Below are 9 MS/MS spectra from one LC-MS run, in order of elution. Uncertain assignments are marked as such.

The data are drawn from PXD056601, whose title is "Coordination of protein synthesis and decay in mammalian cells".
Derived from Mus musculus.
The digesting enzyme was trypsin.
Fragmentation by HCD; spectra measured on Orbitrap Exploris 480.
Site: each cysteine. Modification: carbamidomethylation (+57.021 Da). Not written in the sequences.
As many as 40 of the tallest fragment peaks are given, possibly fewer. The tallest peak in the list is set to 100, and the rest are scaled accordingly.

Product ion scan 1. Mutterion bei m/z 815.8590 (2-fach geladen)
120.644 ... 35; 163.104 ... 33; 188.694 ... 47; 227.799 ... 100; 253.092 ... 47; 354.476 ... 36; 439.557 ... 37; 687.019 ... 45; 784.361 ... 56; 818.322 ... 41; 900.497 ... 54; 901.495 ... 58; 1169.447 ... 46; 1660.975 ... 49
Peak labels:
y8 900.50
b2 +DH 253.09
y8 isotope 901.50
Top candidate: DHSM(+15.99)EDPDKKGEAR, about even

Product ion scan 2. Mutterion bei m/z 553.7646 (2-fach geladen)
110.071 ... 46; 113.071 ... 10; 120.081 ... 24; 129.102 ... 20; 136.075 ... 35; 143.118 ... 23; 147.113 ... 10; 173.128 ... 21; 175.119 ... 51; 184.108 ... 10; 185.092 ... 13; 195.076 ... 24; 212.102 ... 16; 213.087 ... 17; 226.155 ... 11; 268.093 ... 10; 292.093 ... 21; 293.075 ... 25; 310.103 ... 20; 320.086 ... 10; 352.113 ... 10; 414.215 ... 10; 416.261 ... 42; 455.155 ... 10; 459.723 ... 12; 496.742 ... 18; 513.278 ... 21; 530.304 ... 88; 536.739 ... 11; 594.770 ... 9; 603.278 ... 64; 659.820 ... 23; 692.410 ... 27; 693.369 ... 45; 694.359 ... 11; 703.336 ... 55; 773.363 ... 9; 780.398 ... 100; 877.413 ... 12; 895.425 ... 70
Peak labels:
y1 +R 175.12
y4 +GAI 416.26
y5 +N 530.30
y6 +Y 693.37
y7 +S 780.40
y8 +D 895.43
y9(2+) +P 496.74
b2 +NP 212.10
y5-17 513.28
y8-18 877.41
b2-17 195.08
b3-17 310.10
a2 184.11
int PD-28 185.09
int PD 213.09
imm(Y) 136.08
Top candidate: NPDSYNGAIR, almost certain

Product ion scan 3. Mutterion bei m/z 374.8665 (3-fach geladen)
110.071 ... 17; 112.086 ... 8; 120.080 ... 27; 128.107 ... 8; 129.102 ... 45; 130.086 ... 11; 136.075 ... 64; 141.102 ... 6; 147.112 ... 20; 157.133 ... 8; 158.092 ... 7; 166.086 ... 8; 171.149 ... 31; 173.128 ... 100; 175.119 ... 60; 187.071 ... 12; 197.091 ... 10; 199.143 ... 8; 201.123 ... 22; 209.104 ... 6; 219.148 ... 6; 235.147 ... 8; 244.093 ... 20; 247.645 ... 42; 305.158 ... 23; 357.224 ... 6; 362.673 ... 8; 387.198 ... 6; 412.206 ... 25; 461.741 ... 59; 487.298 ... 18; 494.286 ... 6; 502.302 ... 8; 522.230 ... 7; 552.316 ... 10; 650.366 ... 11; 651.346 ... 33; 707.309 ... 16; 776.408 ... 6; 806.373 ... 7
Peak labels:
y1 +R 175.12
y3 +YR 494.29
y3(2+) 247.65
y4(2+) +D 305.16
y5(2+) +D 362.67
y6(2+) +V 412.21
y7(2+) +V 461.74
b2 +TV 201.12
y1-17 158.09
y5-17 707.31
y6-17 806.37
a2 173.13
int VV-28 171.15
int VV 199.14
imm(R-17) 112.09
imm(Y) 136.08
Top candidate: TVVVDDYRR, almost certain

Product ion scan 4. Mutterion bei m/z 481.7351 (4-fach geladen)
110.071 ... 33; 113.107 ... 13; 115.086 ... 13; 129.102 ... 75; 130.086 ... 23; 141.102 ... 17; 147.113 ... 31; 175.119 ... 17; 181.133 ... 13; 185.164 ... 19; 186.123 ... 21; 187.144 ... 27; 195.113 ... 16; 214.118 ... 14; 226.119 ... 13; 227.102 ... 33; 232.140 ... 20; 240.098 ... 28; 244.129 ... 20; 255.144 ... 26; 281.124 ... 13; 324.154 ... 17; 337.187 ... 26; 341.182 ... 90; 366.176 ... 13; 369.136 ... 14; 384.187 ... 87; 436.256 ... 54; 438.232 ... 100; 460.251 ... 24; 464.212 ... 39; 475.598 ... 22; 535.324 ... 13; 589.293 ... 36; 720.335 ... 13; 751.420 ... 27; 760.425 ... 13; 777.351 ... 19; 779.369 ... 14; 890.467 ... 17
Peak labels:
y1 +K 147.11
y8(2+) 460.25
y1-18 129.10
y1-17 130.09
Top candidate: DSKSEETLDEGPPKYTK, about even

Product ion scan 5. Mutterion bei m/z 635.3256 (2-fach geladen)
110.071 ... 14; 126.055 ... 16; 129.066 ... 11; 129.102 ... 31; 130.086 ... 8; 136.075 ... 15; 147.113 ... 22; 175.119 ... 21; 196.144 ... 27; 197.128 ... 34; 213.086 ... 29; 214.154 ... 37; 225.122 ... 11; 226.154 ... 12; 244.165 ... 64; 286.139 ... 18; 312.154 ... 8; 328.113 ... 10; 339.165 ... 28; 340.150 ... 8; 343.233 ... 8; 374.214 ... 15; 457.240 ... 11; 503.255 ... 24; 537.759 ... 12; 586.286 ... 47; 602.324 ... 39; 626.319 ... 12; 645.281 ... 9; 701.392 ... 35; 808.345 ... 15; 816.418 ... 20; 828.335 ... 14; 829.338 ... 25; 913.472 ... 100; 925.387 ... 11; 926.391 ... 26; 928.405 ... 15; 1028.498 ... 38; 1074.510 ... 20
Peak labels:
y1 +R 175.12
y3 +AQ 374.21
y4 +E 503.26
y5 +V 602.32
y6 +V 701.39
y7 +D 816.42
y8 +P 913.47
y8(2+) 457.24
y9 +D 1028.50
b2-17 225.12
b3-18 339.17
b3-17 340.15
a2 214.15
p-18(2+) 626.32
int DP 213.09
int PDV 312.15
int DPD 328.11
Top candidate: QIDPDVVEAQR, almost certain

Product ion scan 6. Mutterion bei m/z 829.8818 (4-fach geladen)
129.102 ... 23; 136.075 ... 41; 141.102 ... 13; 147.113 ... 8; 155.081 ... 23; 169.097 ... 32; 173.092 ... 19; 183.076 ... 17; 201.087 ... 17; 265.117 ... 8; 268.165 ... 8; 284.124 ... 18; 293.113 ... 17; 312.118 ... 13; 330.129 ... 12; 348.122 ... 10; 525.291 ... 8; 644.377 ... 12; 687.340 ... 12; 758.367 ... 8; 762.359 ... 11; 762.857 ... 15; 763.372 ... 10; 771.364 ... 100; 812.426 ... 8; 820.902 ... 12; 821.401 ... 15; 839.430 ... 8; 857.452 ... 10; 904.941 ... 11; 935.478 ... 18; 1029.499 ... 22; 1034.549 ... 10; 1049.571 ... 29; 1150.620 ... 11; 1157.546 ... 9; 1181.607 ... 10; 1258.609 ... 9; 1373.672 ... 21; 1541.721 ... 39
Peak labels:
y1 +K 147.11
y7 857.45
y9 +GD 1029.50
y11 +TQ 1258.61
y14 +PGE 1541.72
y14(2+) 771.36
y15(2+) +V 820.90
y17(2+) +PA 904.94
b2 +EA 201.09
b3 +E 330.13
y1-18 129.10
y14-18(2+) 762.36
y14-17(2+) 762.86
b2-18 183.08
b3-18 312.12
a2 173.09
int PA-28 141.10
int PG 155.08
int PA 169.10
int EY-28 265.12
int PAV 268.17
int PGE 284.12
int EY 293.11
imm(Y) 136.08
y15(2+) isotope 821.40
Top candidate: EAEYEESVAKEDQPAVPGETQGDNYFTGKK, highly likely
Further peaks fit a co-eluting peptide: DMTMFVTASKDNTAK (2+, m/z 830.39): b3 348.12, y9 935.48, y10 1034.55, y11 1181.61

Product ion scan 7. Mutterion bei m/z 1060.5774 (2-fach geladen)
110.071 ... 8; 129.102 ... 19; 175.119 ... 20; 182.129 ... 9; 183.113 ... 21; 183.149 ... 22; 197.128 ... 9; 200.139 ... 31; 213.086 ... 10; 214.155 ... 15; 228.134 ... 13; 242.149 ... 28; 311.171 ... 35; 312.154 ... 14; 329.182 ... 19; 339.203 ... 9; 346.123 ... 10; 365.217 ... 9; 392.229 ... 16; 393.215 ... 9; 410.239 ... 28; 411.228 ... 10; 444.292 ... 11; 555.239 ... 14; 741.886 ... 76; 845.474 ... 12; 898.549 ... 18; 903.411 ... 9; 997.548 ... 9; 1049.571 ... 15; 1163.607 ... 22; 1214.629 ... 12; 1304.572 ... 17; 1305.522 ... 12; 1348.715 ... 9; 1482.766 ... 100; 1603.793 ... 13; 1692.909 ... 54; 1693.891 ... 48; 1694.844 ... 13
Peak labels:
y1 +R 175.12
y4 +GVI 444.29
y8 898.55
y15 1482.77
y15(2+) 741.89
y17 +PI 1692.91
b2 +QL 242.15
b3 +S 329.18
b3-18 311.17
b3-17 312.15
b4-18 410.24
b4-17 411.23
a2 214.16
int VP 197.13
int VQ-28 200.14
int VQ 228.13
int PIPG 365.22
Top candidate: QLSVPIPGGSNGDVQQVGVIR, highly likely

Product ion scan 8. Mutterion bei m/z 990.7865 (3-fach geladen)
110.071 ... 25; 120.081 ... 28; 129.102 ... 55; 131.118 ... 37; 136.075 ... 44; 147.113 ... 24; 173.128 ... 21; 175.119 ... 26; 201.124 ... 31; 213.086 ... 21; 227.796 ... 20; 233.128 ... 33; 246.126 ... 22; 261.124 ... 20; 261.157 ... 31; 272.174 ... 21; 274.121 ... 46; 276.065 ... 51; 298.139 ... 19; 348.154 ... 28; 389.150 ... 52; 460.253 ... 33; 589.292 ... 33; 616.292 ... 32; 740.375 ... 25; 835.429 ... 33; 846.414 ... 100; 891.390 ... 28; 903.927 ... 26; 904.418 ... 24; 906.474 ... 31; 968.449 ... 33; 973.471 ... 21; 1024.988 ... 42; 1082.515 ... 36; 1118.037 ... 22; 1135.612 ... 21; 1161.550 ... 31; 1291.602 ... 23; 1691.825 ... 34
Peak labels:
y1 +K 147.11
y2 +N 261.16
y4 +AQ 460.25
y5 +E 589.29
y7 +FV 835.43
y8 +A 906.47
y10 +TK 1135.61
y13(2+) +SEQ 740.38
y15 +PD 1691.83
y15(2+) 846.41
y16(2+) +D 903.93
y17(2+) +E 968.45
y18(2+) +L 1024.99
y19(2+) +W 1118.04
y20(2+) +S 1161.55
y22(2+) +PY 1291.60
b2 +IC 274.12
b3 +D 389.15
y1-18 129.10
a2 246.13
int DP 213.09
int PY-28 233.13
int PY 261.12
int CD 276.07
int PYS 348.15
imm(F) 120.08
imm(Y) 136.08
Top candidate: ICDPYSWLEDPDSEQTKAFVEAQNK, almost certain

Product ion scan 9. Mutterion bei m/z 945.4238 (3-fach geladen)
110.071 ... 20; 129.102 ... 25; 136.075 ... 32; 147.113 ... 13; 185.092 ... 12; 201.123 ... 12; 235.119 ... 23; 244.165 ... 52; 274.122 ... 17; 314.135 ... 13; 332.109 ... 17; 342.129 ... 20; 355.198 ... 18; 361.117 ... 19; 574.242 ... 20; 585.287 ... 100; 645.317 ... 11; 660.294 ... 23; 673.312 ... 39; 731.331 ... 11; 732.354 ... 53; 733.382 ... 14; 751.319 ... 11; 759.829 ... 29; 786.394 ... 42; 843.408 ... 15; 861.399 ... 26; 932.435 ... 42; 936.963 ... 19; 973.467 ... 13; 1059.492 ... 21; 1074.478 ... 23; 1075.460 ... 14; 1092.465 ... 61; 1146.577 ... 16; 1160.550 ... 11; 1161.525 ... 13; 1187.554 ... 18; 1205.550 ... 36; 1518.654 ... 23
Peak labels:
y6 660.29
y7 +A 731.33
y10 +GGK 973.47
b2 +SP 185.09
b3 +E 314.14
Top candidate: SPESLSSPAMEDLAMEWGGKAPGSEDR, about even
Further peaks fit a co-eluting peptide: LCYHVLGTDQSEDILCAEFPDEPK (3+, m/z 946.09): y1 147.11, y2 244.17, b2 274.12, b4 574.24, y5 585.29, b5 673.31, y6 732.35, b6 786.39, y7 861.40, y8 932.44, b9 1059.49, y9 1092.47, b10 1187.55, y10 1205.55, b13 1518.65